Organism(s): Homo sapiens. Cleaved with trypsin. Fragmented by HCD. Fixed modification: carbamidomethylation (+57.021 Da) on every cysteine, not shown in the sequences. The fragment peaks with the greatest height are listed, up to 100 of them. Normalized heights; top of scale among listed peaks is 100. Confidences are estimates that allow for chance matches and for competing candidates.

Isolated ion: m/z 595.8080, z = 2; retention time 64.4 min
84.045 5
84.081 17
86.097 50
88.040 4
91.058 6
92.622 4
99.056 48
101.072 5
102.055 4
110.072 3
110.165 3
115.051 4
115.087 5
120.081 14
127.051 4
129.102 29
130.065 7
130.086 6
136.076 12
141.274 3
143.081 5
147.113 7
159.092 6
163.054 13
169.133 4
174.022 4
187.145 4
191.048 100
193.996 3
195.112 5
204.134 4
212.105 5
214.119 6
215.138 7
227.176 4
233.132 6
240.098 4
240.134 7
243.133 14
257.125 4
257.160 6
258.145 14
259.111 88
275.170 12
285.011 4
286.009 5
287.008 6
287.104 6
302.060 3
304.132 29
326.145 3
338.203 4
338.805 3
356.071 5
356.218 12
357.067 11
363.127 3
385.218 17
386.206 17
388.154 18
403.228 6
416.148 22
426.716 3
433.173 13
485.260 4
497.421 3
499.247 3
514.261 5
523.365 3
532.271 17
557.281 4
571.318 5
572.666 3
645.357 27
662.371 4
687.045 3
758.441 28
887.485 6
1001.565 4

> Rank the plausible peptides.
[Carbamyl]-M[Oxidation]LEILEQQK, 99%

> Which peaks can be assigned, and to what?
| m/z | ion |
|---|---|
| 84.045 | imm(E-H2O) |
| 84.081 | imm(K-NH3) |
| 86.097 | imm(L/I) |
| 101.072 | imm(Q) |
| 102.055 | imm(E) |
| 129.102 | y1-H2O |
| 130.086 | y1-NH3 |
| 147.113 | y1 |
| 163.054 | a1 |
| 191.048 | b1 |
| 215.138 | LE-CO internal |
| 227.176 | IL internal |
| 240.134 | b2-CH4SO |
| 243.133 | LE internal |
| 257.125 | QQ internal |
| 257.160 | y2-H2O |
| 258.145 | y2-NH3 |
| 275.170 | y2 |
| 304.132 | b2 |
| 356.218 | LEI internal |
| 385.218 | y3-H2O |
| 386.206 | y3-NH3 |
| 403.228 | y3 |
| 433.173 | b3 |
| 485.260 | EILE internal |
| 499.247 | LEQQ internal |
| 514.261 | y4-H2O |
| 532.271 | y4 |
| 645.357 | y5 |
| 758.441 | y6 |
| 887.485 | y7 |

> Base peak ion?
m/z 191.048 = b1; the first residue (M), charge 1+.